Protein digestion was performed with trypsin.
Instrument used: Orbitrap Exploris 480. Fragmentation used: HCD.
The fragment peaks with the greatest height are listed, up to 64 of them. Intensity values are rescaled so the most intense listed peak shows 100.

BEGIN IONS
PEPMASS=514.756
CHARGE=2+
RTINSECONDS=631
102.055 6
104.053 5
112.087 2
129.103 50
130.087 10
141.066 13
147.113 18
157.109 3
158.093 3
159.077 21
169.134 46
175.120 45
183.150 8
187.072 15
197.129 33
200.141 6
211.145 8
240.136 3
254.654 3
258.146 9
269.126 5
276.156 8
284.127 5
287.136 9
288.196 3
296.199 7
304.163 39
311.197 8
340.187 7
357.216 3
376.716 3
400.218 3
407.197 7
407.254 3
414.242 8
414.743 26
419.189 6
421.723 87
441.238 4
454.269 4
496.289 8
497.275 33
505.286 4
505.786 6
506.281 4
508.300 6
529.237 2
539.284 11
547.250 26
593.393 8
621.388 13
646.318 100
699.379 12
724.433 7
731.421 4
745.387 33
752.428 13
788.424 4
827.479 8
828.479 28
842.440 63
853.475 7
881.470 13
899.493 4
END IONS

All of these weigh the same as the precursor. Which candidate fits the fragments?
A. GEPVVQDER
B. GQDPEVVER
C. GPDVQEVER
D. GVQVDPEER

Option A. Matches (b and y ions) = 10 for A, 2 for B, 2 for C and 2 for D.

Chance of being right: 0.99
Annotated peaks:
646.32,y5
421.72,y7++
842.44,y7
169.13,internal PV-CO
175.12,y1
304.16,y2
197.13,internal PV
745.39,y6
547.25,y4
159.08,a2
187.07,b2
539.28,internal PVVQD
287.14,y2-NH3
296.20,internal PVV
102.06,immonium E
419.19,y3
284.13,b3
157.11,y1-H2O
158.09,y1-NH3
112.09,immonium R-NH3
529.24,y4-H2O
Looks chimeric with: RLHTIMEK [z=2] - y1 147.11, y2 276.16, y3 407.20, b3 407.25, b4 508.30, b5 621.39, b6 752.43, b7 881.47